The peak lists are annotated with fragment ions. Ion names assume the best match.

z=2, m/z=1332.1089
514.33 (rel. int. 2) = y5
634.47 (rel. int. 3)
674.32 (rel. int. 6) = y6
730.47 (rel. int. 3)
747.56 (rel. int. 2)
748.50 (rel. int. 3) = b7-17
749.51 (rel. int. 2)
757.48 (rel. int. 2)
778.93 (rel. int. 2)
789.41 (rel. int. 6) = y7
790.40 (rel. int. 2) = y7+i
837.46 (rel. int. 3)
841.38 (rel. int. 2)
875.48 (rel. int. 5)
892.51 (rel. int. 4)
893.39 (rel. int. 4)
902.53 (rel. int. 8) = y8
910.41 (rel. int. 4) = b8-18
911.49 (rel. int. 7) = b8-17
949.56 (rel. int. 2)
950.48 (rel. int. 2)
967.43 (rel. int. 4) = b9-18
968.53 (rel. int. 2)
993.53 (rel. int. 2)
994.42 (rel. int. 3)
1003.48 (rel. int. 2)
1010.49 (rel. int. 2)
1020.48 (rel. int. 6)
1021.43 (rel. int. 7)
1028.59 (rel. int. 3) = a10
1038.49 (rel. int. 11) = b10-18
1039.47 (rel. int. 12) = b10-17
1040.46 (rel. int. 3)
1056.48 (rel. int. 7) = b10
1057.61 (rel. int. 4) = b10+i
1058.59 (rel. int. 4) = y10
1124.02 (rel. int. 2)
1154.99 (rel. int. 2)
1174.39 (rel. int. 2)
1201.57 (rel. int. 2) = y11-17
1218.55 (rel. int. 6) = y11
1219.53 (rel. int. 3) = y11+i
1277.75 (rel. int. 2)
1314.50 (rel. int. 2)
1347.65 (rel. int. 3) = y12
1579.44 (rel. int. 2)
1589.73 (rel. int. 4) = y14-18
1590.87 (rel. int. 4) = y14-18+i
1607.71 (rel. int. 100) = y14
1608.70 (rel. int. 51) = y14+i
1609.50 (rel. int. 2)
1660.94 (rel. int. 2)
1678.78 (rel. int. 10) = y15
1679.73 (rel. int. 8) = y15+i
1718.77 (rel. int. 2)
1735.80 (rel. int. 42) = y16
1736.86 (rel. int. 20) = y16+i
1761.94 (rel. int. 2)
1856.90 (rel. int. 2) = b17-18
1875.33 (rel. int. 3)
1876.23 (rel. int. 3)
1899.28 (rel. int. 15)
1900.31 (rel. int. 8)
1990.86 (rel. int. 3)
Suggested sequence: TTNTYALYGAPYEC(cam)GVIDC(cam)GNPVK (prob. 0.99)
Modifications: carbamidomethylation on C14 and carbamidomethylation on C19
Elemental formula: C116H175N29O39S2
Calculated mass: 2662.2043 Da
Mass error: -0.4 ppm
Share of listed intensity explained: 75%
Observed mass: 2662.203 Da
Residues the ladder does not order: T1-Y8, P11-Y12, G15-V16, G20-K24

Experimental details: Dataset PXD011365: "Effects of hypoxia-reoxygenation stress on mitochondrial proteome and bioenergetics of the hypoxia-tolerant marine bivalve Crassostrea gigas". Organism of origin: Magallana gigas. Experimental condition: material: gill mitochondria; extract: phosphoprotein-enriched mitochondrial proteins. Digestion: trypsin. MS2 resolution: low (0.5 m/z tolerance).